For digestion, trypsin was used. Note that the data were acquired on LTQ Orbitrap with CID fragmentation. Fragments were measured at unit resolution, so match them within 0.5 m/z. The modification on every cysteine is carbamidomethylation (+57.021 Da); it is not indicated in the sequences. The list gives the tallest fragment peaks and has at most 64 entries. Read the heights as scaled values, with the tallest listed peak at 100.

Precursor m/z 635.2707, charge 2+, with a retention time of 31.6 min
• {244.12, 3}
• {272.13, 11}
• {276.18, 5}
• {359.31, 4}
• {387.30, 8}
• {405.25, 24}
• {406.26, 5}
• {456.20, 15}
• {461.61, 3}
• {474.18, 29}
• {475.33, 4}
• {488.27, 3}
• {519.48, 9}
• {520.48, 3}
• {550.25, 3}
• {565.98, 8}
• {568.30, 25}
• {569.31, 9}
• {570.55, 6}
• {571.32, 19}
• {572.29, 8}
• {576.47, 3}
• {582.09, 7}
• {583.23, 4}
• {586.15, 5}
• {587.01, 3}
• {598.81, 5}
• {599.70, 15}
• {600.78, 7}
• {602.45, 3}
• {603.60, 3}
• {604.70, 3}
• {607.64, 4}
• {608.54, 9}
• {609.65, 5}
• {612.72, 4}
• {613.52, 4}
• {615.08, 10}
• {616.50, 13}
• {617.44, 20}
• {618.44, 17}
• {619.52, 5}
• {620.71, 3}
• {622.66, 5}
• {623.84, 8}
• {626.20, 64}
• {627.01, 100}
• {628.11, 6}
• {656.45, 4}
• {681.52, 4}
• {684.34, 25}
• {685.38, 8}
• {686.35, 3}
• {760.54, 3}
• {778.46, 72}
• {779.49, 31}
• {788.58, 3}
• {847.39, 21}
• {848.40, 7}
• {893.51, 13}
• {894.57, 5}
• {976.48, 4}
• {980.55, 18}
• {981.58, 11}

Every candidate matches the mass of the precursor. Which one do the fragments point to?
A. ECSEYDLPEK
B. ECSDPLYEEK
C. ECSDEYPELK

Final answer: B, ECSDPLYEEK. Series b and y, matched ions: 4 for A, 8 for B and 5 for C.

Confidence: 0.99
Peak annotations:
ion	m/z
b2-18	272.13
y2	276.18
y3-18	387.30
y3	405.25
y3+i	406.26
b4-18	474.18
b4-18+i	475.33
y4-18	550.25
y4	568.30
y4+i	569.31
precursor-18(2+)	626.20
y5	681.52
b6-18	684.34
b6-18+i	685.38
y6	778.46
y6+i	779.49
b7-18	847.39
b7-18+i	848.40
y7	893.51
y7+i	894.57
b8-18	976.48
y8	980.55
y8+i	981.58